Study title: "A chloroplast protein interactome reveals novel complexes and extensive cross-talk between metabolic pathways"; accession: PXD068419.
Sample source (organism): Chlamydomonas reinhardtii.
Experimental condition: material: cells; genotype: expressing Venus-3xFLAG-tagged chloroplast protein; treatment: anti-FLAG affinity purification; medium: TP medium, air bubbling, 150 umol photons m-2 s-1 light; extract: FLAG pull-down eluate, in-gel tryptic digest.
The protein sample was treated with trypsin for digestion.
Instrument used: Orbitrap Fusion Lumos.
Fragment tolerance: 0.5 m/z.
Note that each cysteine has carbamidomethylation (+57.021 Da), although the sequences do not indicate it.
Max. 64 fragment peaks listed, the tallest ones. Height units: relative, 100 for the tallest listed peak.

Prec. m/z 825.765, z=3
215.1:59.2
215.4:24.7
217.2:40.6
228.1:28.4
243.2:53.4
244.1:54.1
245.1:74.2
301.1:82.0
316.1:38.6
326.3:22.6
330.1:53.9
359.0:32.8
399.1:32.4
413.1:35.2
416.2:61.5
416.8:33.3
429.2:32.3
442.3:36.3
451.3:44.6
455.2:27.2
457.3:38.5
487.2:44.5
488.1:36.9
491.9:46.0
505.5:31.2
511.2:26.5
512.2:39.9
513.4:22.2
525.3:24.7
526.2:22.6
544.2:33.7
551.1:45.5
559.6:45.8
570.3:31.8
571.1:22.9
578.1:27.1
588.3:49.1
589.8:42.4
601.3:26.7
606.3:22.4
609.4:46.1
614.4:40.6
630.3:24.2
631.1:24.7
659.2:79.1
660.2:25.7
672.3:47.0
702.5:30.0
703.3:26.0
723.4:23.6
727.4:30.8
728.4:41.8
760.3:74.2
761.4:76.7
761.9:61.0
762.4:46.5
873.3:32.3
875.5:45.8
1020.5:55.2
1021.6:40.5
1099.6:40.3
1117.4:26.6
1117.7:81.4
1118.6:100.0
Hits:
1) IELSGMAQTSINLPFITATADGPK [very high, 99%]
Molecular formula: C109H179N27O36S
Monoisotopic mass: 2474.2727 Da
Explained intensity: 31%
Backbone bonds with an ion: 11 of 23
Order not shown by the fragments: I1-E2, L3-A7, Q8-P14, P23-K24
Peak labels: y2 = 244.1, y3 = 301.1, y4 = 416.2, y5 = 487.2, y6 = 588.3, y7 = 659.2, y8 = 760.3, y9 = 873.3, y10 = 1020.5, y10^2 = 511.2, b2 = 243.2, b7 = 702.5, b14^2 = 728.4, a2 = 215.1, y22^2 or y11 = 1117.4, y7 13C = 660.2, y10 13C = 1021.6